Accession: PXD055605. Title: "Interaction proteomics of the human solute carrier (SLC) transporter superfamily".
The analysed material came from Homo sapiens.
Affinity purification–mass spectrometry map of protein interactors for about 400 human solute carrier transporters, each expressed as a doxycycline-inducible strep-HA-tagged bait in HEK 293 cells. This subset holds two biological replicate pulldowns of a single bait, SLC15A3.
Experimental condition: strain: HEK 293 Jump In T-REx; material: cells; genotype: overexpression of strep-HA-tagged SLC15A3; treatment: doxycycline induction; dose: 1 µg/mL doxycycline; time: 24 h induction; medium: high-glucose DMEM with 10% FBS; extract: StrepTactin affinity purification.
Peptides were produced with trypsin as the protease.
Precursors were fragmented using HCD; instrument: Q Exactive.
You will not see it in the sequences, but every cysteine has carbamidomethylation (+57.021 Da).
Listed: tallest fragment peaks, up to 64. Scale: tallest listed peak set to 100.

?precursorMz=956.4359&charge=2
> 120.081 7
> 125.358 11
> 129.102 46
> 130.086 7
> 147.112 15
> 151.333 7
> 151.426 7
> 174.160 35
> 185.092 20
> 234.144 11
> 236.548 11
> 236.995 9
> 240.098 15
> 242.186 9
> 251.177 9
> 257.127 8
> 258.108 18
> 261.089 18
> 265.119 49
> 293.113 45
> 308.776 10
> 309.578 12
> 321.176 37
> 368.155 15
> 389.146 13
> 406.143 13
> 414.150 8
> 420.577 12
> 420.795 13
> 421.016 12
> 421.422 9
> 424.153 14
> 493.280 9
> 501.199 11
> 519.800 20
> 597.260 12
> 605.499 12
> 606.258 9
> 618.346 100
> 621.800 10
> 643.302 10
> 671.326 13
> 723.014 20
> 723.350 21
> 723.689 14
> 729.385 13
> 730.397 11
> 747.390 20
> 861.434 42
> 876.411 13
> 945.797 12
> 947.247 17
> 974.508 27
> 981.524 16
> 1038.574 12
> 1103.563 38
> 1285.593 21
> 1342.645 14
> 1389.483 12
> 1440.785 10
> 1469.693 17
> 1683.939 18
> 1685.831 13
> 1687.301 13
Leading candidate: EYMEQQEINEPSLSSK - almost certain, 99%
Mods: none
Formula: C80H126N20O32S
Error: +0.2 ppm
Matched intensity: 52%
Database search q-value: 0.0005
Source protein: MARVEL domain-containing protein 2 (MARVELD2, Q8N4S9)
Position in protein: 376-391
Taxon: Homo sapiens
Order not shown by the fragments: E1-Y2, E4-Q6, P11-L13
Interpreted peaks:
- 129.102: y1-H2O
- 130.086: y1-NH3
- 147.112: y1
- 185.092: int. PS
- 234.144: y2
- 240.098: int. EQ-H2O
- 258.108: int. EQ
- 261.089: int. ME
- 265.119: a2
- 293.113: b2
- 321.176: y3
- 389.146: int. MEQ
- 406.143: b3-H2O
- 424.153: b3
- 618.346: y6
- 671.326: y12-H2O++
- 729.385: y7-H2O
- 747.390: y7
- 861.434: y8
- 974.508: y9
- 1103.563: y10
- 1342.645: y12-NH3